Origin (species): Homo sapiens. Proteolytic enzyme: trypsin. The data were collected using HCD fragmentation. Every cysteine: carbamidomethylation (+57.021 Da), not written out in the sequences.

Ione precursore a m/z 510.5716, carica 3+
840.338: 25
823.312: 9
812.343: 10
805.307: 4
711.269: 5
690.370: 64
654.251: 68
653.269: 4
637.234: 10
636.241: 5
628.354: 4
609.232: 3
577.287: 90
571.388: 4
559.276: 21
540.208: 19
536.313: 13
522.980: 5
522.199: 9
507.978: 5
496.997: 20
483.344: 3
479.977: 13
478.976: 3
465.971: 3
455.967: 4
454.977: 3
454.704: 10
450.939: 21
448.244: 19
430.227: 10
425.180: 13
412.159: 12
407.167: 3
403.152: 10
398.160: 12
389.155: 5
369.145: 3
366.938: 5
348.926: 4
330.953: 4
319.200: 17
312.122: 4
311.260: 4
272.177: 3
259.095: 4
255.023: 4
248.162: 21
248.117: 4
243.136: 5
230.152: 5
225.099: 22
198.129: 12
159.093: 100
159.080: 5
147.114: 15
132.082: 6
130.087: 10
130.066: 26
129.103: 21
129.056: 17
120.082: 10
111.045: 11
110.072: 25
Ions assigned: imm(W) at 159.093, y(5) at 577.287, b(6) at 654.251, y(6) at 690.370, b(7) at 840.338, imm(H) at 110.072, b(2) at 225.099, y(1)-H2O at 129.103, y(2) at 248.162, y(5)-H2O at 559.276, y(4) at 448.244, b(5) at 540.208, y(3) at 319.200, y(1) at 147.114, b(4) at 425.180, b(7)-NH3 2+ at 412.159, y(4)-H2O at 430.227, SAEN[+0.9840] internal at 403.152, y(1)-NH3 at 130.087, b(5)-H2O at 522.199, b(7)-NH3 at 823.312, y(2)-H2O at 230.152, IE internal at 243.136, b(6)-H2O at 636.241, EE internal at 259.095, b(4)-H2O at 407.167
Candidates, best first: {"HSAEN[+0.9840]NWIEEATK": "almost certain"}
Modified residues: deamidation on N5; Elemental formula: C65H96N18O25; Monoisotopic mass: 1528.6794 Da; Mass error: +8.9 ppm; Intensity explained: 69%; Cleavages seen: 10 of 12; From protein: Dynein axonemal light chain 1 (DNAL1, Q4LDG9); Neutral mass: 1528.693 Da; Residues whose order the peaks leave open: H1-S2, A3-E4